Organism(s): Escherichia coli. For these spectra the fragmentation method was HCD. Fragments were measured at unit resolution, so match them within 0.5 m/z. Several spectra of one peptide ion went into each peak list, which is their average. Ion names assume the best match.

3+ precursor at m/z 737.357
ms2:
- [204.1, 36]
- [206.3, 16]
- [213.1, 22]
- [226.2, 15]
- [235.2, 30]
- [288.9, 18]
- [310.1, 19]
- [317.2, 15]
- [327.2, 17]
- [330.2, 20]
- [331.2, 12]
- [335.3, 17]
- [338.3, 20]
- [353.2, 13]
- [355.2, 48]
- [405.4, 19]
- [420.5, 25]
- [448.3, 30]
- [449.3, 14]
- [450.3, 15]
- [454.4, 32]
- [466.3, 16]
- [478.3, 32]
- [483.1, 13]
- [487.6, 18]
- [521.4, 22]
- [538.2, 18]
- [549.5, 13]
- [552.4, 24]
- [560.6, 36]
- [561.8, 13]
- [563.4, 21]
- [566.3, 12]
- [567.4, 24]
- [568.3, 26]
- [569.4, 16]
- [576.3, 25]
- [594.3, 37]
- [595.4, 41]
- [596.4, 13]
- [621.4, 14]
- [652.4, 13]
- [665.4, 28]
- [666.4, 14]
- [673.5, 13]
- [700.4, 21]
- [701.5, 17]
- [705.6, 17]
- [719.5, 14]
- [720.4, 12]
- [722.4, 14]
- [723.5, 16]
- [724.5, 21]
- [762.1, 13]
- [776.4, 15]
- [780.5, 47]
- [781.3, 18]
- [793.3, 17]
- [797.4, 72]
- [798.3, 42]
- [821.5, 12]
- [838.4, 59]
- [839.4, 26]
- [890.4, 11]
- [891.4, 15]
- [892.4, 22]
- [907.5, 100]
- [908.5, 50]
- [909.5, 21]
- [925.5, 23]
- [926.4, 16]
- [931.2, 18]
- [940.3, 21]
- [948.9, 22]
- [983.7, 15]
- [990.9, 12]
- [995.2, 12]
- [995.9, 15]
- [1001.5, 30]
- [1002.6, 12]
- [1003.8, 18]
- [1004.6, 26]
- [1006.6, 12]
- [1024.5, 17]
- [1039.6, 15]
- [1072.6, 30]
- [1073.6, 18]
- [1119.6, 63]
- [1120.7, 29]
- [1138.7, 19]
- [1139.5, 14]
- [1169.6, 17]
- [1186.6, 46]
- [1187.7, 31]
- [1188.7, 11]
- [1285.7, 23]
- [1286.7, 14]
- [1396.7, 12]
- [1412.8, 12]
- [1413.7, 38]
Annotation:
  204.1 y2 +AN
  563.4 y6
  700.4 y7 +H
  797.4 y8 +P
  925.5 y9 +Q
  1024.5 y10 +V
  448.3 b4
  595.4 b5 +F
  652.4 b6 +G
  723.5 b7 +A
  838.4 b8 +D
  1001.5 b9 +Y
  1072.6 b10 +A
  1186.6 b11 +N
  1285.7 b12 +V
  1413.7 b13 +Q
  1039.6 b20 2+
  821.5 b8-NH3
  995.2 b19-H2O 2+
  567.4 a5
  596.4 b5 M+1
  798.3 y8 M+1
  839.4 b8 M+1
  926.4 y9 M+1
  1002.6 b9 M+1
  1073.6 b10 M+1
  1187.7 b11 M+1
  1286.7 b12 M+1
Proposed peptide: AKEL(+6)FGADYANVQPHSGSQAN, near certain
Theoretical neutral mass: 2209.0495 Da; Cleavages seen: 14 of 20; Protein: Serine hydroxymethyltransferase (glyA, P0A825); Species: Escherichia coli